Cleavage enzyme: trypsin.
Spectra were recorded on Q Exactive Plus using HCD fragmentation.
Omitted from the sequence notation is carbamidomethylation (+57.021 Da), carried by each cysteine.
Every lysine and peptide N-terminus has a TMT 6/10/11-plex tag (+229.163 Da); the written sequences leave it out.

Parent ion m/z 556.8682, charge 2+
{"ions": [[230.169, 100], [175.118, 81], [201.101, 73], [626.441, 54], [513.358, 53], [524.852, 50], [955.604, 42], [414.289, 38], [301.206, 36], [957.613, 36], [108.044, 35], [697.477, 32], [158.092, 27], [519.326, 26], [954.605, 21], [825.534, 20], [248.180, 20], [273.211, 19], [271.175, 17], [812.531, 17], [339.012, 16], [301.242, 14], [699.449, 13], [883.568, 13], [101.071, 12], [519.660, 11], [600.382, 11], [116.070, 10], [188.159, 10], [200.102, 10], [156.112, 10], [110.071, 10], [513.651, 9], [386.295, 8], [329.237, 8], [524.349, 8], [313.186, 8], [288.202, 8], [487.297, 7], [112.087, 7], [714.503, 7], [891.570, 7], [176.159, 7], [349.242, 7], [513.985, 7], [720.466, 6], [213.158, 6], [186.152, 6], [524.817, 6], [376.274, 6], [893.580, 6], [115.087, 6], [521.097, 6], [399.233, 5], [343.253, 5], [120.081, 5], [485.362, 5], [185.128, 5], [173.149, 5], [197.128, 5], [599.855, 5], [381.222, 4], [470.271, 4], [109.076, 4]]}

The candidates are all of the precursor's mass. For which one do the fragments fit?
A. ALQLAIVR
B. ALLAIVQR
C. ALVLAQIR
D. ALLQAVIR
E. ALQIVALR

Which one? C, ALVLAQIR. The number of matched b and y ions is 5 for A, 5 for B, 12 for C, 7 for D and 7 for E.

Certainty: 0.99
Ions assigned:
m/z 175.118: y1
m/z 288.202: y2
m/z 487.297: y4
m/z 600.382: y5
m/z 699.449: y6
m/z 812.531: y7
m/z 301.206: b1
m/z 414.289: b2
m/z 513.358: b3
m/z 626.441: b4
m/z 697.477: b5
m/z 825.534: b6
m/z 158.092: y1-NH3
m/z 271.175: y2-NH3
m/z 399.233: y3-NH3
m/z 470.271: y4-NH3
m/z 273.211: a1
m/z 386.295: a2
m/z 485.362: a3
m/z 185.128: int. LA
m/z 200.102: int. AQ
m/z 213.158: int. LV
m/z 313.186: int. LAQ
m/z 101.071: imm. Q
m/z 112.087: imm. R-NH3
m/z 230.169: cleaved tag